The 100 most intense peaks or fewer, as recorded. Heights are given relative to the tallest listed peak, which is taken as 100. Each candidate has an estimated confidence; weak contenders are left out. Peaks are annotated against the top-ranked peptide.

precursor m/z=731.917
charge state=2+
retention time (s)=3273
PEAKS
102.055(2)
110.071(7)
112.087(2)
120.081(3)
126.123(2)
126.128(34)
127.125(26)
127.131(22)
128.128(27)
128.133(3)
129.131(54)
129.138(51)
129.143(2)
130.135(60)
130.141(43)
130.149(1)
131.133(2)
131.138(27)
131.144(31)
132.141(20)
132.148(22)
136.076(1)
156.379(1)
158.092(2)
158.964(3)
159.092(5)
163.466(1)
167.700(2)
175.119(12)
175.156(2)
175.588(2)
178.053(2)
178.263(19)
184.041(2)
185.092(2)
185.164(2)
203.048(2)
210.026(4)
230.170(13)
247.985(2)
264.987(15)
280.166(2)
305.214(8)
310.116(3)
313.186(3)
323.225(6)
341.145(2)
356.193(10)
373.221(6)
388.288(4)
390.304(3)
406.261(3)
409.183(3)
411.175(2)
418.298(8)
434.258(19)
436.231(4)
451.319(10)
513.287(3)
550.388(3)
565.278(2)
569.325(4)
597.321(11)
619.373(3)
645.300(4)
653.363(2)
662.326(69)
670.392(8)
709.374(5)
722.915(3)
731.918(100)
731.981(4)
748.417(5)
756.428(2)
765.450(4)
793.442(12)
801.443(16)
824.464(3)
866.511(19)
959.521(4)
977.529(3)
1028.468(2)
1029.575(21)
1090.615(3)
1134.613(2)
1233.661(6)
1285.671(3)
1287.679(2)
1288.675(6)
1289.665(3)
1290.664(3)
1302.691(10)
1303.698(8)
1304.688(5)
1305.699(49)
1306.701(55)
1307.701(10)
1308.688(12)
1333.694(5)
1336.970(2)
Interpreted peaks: 102.055 -> immonium E, 112.087 -> immonium R-17, 126.123 -> tag reporter, 126.128 -> tag reporter, 127.125 -> tag reporter, 127.131 -> tag reporter, 128.128 -> tag reporter, 128.133 -> tag reporter, 129.131 -> tag reporter, 129.138 -> tag reporter, 129.143 -> tag reporter, 130.135 -> tag reporter, 130.141 -> tag reporter, 131.133 -> tag reporter, 131.138 -> tag reporter, 131.144 -> tag reporter, 132.141 -> tag reporter, 132.148 -> tag reporter, 136.076 -> immonium Y, 158.092 -> y1-17, 175.119 -> y1, 305.214 -> whole tag, 356.193 -> y3-17, 373.221 -> y3, 406.261 -> a1, 434.258 -> b1, 569.325 -> a2, 597.321 -> b2, 653.363 -> y6-17, 670.392 -> y6, 722.915 -> parent-18^2, 731.918 -> parent^2, 765.450 -> a4, 793.442 -> b4, 866.511 -> y8, 959.521 -> b6-18, 977.529 -> b6, 1029.575 -> y9, 1090.615 -> b7
Peptide: (tmtpro)-EYPVPSLPTR
Chance of being right: 0.99
Chemical formula: C61[13C]7H108N14[15N]2O19; Theoretical neutral mass: 1461.8152 Da; Matched intensity: 61%; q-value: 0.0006; Protein: Hematopoietic lineage cell-specific protein (Hcls1, P49710); Residues: 322-331; Taxon: Mus musculus; Neutral mass: 1461.819 Da

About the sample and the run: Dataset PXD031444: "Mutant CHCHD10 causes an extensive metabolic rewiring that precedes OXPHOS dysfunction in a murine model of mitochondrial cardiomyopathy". The sample derives from Mus musculus. Sample details: material: heart. Enzyme used for proteolysis: trypsin. The measurements used Orbitrap Fusion Lumos as the mass spectrometer and HCD for fragmentation.